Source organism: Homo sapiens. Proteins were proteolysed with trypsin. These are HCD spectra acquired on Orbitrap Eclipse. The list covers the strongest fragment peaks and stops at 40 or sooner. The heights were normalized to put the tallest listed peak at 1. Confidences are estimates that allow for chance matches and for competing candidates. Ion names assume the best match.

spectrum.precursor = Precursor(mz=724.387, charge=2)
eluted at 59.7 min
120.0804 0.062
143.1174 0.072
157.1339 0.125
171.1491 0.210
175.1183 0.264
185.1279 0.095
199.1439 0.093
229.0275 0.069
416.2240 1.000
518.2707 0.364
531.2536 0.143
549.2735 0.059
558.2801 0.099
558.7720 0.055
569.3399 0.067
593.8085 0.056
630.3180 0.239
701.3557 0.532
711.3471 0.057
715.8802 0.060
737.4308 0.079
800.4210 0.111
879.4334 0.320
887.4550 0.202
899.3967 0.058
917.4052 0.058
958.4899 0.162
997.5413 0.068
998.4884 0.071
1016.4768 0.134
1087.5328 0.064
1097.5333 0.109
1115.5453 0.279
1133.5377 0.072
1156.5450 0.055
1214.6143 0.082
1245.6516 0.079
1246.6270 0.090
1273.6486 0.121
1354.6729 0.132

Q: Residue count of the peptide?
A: Number of residues: 12.

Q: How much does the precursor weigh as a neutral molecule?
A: (m/z − 1.00728) × 2 = 1446.759 Da.

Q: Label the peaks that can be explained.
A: 120.0804 imm. F, 157.1339 a2, 175.1183 y1, 185.1279 b2, 518.2707 y8 2+, 569.3399 b5, 711.3471 y5, 715.8802 parent-NH3 2+, 737.4308 b7, 879.4334 y7, 997.5413 b9, 1133.5377 y9-NH3, 1245.6516 a11, 1246.6270 y10-NH3, 1273.6486 b11

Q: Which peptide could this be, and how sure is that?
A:
* ALIDRPAPYFER	0.99

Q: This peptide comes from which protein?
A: Band 4.1-like protein 3 (EPB41L3, Q9Y2J2), residues 421 to 432.

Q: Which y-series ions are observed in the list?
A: y1, y5, y7 and y8.

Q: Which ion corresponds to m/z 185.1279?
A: m/z 185.1279 is due to b2, that is, the first 2 residues (AL), charge 1+.